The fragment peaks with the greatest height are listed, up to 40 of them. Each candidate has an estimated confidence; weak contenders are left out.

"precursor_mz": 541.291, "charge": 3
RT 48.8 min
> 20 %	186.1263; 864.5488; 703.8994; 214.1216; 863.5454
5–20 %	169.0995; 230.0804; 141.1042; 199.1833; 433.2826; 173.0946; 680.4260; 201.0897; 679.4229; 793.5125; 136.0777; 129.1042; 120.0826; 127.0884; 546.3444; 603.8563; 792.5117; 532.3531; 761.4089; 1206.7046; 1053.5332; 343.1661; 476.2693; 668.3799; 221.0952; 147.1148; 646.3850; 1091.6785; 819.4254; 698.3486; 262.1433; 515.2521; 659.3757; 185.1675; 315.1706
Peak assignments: 120.08 is Imm-F, 129.10 is y1-H2O, 147.11 is y1, 199.18 is a2, 262.14 is y2, 698.35 is y12²⁺, 819.43 is y7, 1053.53 is y9
Ranking: {"ILDNISFSLNKDDK": "very likely"}
Modified residues: none; Formula: C71H116N18O25; Cleavages seen: 5 of 13; Source protein: ABC-F family ATPase (CKN69_04110, A0A2R7ZUQ6); Protein positions: 334-347; Taxon: Carnobacterium divergens; Observed mass: 1620.851 Da
Probably co-isolated: NVAEDGGIALFVGTKK (3+), giving 214.12 is b2, 433.28 is y4, 532.35 is y5, 679.42 is y6, 792.51 is y7, 863.55 is y8

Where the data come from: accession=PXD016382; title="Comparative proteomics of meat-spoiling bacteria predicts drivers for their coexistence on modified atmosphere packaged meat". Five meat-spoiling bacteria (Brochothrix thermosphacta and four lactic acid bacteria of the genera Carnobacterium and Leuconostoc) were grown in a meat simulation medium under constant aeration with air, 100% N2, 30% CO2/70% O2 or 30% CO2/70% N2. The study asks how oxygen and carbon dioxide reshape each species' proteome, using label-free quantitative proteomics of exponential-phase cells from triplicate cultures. Recorded for this sample: material: bacterial cells; medium: meat simulation medium; time: exponential growth phase. The digest was prepared with trypsin. Peptides were fragmented with HCD and the spectra were recorded on Q Exactive HF-X.